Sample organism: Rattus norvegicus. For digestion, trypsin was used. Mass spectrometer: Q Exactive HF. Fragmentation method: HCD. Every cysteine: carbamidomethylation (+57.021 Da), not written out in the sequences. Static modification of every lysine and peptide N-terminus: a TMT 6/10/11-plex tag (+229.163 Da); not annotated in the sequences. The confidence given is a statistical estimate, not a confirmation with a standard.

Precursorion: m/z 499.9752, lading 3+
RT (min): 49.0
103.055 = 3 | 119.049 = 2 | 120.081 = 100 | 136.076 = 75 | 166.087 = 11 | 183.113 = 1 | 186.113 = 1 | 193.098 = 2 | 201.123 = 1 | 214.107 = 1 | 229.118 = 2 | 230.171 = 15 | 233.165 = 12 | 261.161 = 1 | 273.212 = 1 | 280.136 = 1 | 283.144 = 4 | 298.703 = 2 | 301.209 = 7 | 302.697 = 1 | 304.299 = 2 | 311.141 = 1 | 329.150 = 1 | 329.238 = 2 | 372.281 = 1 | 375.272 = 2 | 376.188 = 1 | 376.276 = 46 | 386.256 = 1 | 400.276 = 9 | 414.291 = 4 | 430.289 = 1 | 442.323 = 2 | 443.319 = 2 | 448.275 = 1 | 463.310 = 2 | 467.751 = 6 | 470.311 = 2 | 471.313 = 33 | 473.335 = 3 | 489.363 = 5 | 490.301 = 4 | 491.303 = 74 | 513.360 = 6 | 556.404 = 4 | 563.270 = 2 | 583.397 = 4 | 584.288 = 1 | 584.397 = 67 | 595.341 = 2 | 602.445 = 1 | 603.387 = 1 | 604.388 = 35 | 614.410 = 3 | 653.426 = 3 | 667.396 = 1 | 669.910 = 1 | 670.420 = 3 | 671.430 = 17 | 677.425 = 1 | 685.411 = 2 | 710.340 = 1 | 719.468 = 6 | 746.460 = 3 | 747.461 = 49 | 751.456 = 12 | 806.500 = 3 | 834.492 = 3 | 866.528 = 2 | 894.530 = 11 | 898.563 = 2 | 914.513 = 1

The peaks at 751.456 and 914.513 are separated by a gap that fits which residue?
That is a gap of 163.057, so it matches tyrosine (Y) (residue mass 163.063).

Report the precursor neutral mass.
Evaluating 3 × (m/z − 1.00728) gives 1496.904 Da.

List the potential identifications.
AVALYFIDK
ID confidence: 0.99

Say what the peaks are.
y1 +K 376.28; y2 +D 491.30; y3 +I 604.39; y3^2+ 302.70; y4 +F 751.46; y5 +Y 914.51; b1 +A 301.21; b2 +V 400.28; b3 +A 471.31; b4 +L 584.40; b5 +Y 747.46; b6 +F 894.53; a1 273.21; a2 372.28; a3 443.32; a4 556.40; a5 719.47; a6 866.53; internal-ID-CO 201.12; internal-ID 229.12; internal-FI-CO 233.17; internal-FI 261.16; internal-YF-CO 283.14; internal-YF 311.14; internal-FID 376.19; imm(F) 120.08; imm(Y) 136.08; whole tag 230.17

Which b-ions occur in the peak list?
b1, b2, b3, b4, b5 and b6.

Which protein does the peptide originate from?
DNA topoisomerase 1 (Top1, Q9WUL0), residues 478 to 486; it is shared, with other genes numbering 2.